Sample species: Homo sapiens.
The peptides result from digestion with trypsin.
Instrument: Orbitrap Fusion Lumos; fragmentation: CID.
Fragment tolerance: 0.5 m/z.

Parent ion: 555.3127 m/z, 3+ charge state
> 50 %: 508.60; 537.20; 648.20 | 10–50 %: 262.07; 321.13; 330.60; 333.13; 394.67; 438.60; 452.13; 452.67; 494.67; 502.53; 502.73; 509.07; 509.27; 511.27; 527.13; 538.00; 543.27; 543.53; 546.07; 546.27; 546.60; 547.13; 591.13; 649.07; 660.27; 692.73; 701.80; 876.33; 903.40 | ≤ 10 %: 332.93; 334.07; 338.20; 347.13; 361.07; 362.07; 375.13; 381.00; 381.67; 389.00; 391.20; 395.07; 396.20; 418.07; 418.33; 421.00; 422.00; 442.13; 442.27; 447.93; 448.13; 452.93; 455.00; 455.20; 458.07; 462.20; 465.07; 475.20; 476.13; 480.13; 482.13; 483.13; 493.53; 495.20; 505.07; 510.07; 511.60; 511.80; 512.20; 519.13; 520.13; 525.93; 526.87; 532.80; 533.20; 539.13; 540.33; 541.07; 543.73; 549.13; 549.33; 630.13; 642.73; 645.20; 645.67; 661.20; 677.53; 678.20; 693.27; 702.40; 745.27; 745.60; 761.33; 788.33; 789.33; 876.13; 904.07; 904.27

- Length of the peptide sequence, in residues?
  12 residues.

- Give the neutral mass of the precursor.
  From (m/z − 1.00728) × 3 we get 1662.916 Da.

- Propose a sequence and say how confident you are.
  [TMTpro]-ELLQDIGDTLSR (99%)

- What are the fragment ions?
    262.07 y2
  375.13 y3
  438.60 y8²⁺
  452.13 b5²⁺
  476.13 y4
  502.73 y9²⁺
  508.60 b6²⁺
  537.20 b7²⁺
  591.13 y5
  645.20 b9²⁺
  648.20 y6
  649.07 y6+i
  660.27 b3
  661.20 b3+i
  692.73 b10-H2O²⁺
  701.80 b10²⁺
  761.33 y7
  788.33 b4
  876.33 y8
  903.40 b5

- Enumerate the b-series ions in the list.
  b3, b4, b5, b6, b7, b9 and b10.